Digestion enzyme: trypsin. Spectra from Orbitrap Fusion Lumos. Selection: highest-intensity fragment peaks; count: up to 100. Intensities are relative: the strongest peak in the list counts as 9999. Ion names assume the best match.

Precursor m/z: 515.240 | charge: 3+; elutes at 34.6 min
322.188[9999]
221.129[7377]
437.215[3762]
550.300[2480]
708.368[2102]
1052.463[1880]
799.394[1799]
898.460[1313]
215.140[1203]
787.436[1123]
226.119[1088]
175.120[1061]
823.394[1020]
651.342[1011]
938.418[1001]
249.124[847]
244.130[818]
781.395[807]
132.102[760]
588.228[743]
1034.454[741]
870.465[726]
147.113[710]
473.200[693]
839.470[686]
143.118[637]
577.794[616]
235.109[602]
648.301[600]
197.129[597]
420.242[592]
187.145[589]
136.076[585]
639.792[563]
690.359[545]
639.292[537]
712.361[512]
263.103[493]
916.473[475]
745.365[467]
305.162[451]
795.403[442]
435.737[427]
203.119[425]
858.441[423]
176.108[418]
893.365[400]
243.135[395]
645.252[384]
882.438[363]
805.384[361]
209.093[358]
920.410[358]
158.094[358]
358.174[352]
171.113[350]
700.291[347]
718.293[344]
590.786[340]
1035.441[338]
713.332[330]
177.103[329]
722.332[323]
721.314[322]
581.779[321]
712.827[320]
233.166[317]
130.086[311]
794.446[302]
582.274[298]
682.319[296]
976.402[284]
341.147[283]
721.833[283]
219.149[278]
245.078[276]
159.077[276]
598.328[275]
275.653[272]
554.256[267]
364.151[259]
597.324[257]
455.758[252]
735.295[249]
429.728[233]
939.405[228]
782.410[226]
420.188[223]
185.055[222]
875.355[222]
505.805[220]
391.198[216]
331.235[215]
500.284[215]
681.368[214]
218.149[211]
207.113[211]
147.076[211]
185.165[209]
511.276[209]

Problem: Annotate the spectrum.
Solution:
175.120 y1 +R
322.188 y2 +F
437.215 y3 +D
550.300 y4 +I
275.653 y4 2+
651.342 y5 +T
708.368 y6 +G
823.394 y7 +D
938.418 y8 +D
1052.463 y9 +N
590.786 y10 2+ +K
648.301 y11 2+ +D
721.833 y12 2+ +F
249.124 b2 +TF
364.151 b3 +D
721.314 b6 +KND
893.365 b8 +DG
554.256 b10 2+ +TI
158.094 y1-NH3
305.162 y2-NH3
420.188 y3-NH3
690.359 y6-H2O
805.384 y7-H2O
920.410 y8-H2O
1034.454 y9-H2O
1035.441 y9-NH3
581.779 y10-H2O 2+
582.274 y10-NH3 2+
639.292 y11-H2O 2+
712.827 y12-H2O 2+
875.355 b8-H2O
976.402 b9-H2O
221.129 a2
159.077 internal-GT
187.145 internal-TI-CO
197.129 internal-TI-H2O
215.140 internal-TI
235.109 internal-FD-CO
244.130 internal-DK
263.103 internal-FD
358.174 internal-DKN
391.198 internal-FDK
473.200 internal-DKND
639.792 y11-H2O 2+ iso1
713.332 y12-H2O 2+ iso1
722.332 y12 2+ iso1

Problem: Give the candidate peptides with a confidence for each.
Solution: TFDKNDDGTIDFR [99%]

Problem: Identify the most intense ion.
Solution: At m/z 322.188 the ion is y2, which denotes the last 2 residues (FR), charge 1+.

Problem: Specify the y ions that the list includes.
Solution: y1, y2, y3, y4, y5, y6, y7, y8, y9, y10, y11 and y12.